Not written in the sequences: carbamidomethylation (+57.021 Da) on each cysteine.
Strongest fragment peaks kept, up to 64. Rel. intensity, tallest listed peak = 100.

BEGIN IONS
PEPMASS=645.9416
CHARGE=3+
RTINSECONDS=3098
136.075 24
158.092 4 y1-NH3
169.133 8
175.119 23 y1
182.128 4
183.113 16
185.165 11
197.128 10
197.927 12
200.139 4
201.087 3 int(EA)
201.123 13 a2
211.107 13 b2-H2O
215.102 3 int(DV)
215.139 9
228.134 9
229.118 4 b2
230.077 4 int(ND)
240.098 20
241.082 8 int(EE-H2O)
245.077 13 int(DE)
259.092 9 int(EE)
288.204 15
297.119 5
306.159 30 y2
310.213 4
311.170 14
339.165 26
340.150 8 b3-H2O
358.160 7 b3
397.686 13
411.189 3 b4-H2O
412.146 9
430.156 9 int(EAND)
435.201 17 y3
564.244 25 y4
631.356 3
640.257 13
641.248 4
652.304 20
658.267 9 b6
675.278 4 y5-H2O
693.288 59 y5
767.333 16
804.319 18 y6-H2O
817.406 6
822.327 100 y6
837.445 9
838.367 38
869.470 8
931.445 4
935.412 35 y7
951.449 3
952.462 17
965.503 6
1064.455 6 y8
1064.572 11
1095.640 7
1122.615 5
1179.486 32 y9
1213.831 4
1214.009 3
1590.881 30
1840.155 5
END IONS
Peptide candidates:
#1 EVEANDVDEIEEEEMR	99%
Mods: none
Error: -1.1 ppm
Cleavages seen: 12 of 15
Protein match: Cofilin, actophorin, putative (G4LX89)
Location: 116-131
Organism: Schistosoma mansoni
Precursor neutral mass: 1934.803 Da

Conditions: Derived from Schistosoma mansoni. Sample details: material: esophageal fragment of adult worm; time: adult, 45 days after mouse infection. Proteins were proteolysed with trypsin. These spectra were measured on Q Exactive HF.